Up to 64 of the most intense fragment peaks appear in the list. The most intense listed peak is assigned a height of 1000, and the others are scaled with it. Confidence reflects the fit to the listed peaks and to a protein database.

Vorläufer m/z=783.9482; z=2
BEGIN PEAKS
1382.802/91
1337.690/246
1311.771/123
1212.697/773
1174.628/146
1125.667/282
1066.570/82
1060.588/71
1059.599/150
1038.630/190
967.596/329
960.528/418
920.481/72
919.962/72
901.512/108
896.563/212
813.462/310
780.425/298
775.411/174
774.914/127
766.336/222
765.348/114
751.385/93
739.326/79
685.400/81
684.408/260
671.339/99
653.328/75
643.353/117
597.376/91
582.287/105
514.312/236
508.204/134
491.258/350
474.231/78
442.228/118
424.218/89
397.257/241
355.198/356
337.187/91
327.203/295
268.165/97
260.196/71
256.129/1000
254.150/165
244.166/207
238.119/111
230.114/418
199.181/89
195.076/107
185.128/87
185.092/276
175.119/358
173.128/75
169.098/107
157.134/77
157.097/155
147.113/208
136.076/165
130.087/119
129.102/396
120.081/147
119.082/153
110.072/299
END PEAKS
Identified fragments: 110.072 (immonium H) | 129.102 (y1-H2O) | 130.087 (y1-NH3) | 147.113 (y1) | 157.097 (a2) | 157.134 (int(AL-CO)) | 169.098 (int(PA)) | 185.092 (b2) | 185.128 (int(AL)) | 238.119 (b3-H2O) | 256.129 (b3) | 260.196 (y2) | 268.165 (int(PAV)) | 327.203 (a4) | 337.187 (b4-H2O) | 355.198 (b4) | 397.257 (y3) | 424.218 (b5-H2O) | 442.228 (b5) | 582.287 (b7-H2O) | 597.376 (y5) | 653.328 (b8-H2O) | 671.339 (b8) | 684.408 (y6) | 896.563 (y8) | 967.596 (y9) | 1038.630 (y10) | 1125.667 (y11) | 1212.697 (y12) | 1311.771 (y13) | 1382.802 (y14)
Proposed sequence: SPAVSSAALVSTVHLK (0.99)
Modifications: none; Monoisotopic mass: 1565.8777 Da; Precursor error: +2.6 ppm; Bond coverage: 12 of 15; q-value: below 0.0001; Source protein: Coatomer subunit gamma (A0A7M7PXV6); Position in protein: 151-166; Neutral mass: 1565.882 Da
Probable co-eluting peptide: TQYDVFGLEPNRK [z=2] - 230.114 (b2) | 508.204 (b4) | 514.312 (y4) | 643.353 (y5) | 813.462 (y7) | 960.528 (y8) | 1059.599 (y9) | 1174.628 (y10) | 1337.690 (y11)

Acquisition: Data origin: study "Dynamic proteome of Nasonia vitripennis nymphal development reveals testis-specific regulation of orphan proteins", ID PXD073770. The sample is from Nasonia vitripennis. The proteins were cleaved with trypsin. Note that the instrument was Q Exactive HF.